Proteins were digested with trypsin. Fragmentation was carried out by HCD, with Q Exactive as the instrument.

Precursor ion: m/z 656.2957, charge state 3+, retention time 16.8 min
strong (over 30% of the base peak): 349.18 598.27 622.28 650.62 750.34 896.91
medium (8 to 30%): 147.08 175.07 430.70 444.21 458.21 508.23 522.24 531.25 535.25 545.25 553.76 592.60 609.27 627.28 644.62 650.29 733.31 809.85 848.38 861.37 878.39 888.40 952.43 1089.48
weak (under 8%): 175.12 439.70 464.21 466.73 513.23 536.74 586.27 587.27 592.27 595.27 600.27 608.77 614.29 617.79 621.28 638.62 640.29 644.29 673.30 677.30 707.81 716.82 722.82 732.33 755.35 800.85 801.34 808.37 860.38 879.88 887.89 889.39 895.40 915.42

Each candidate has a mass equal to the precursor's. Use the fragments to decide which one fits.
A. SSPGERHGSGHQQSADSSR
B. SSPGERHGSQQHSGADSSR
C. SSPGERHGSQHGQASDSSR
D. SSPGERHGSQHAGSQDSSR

The peptide is SSPGERHGSGHQQSADSSR (A). How many b and y ions match? 26 for A, 17 for B, 18 for C and 15 for D.

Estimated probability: 0.99
Marked peaks: {"y1": 175.12, "y3": 349.18, "y4": 464.21, "y5": 535.25, "y6": 622.28, "y7": 750.34, "y8": 878.39, "y8^2": 439.70, "y9^2": 508.23, "y10^2": 536.74, "y12^2": 608.77, "y13^2": 677.30, "y14^2": 755.35, "y16^2": 848.38, "y17^2": 896.91, "y17^3": 598.27, "y18^3": 627.28, "b2": 175.07, "b6": 614.29, "b8": 808.37, "b9": 895.40, "b10": 952.43, "b11": 1089.48, "b11^2": 545.25, "b12^2": 609.27, "b13^2": 673.30, "b14^2": 716.82, "b16^2": 809.85, "y7-H2O": 732.33, "y7-NH3": 733.31, "y8-H2O": 860.38, "y8-NH3": 861.37, "y8-H2O^2": 430.70, "y17-NH3^2": 888.40, "b12-H2O^2": 600.27, "b14-H2O^2": 707.81, "b16-H2O^2": 800.85, "b16-NH3^2": 801.34, "a2": 147.08, "prec-H2O^3": 650.29, "prec-NH3^3": 650.62}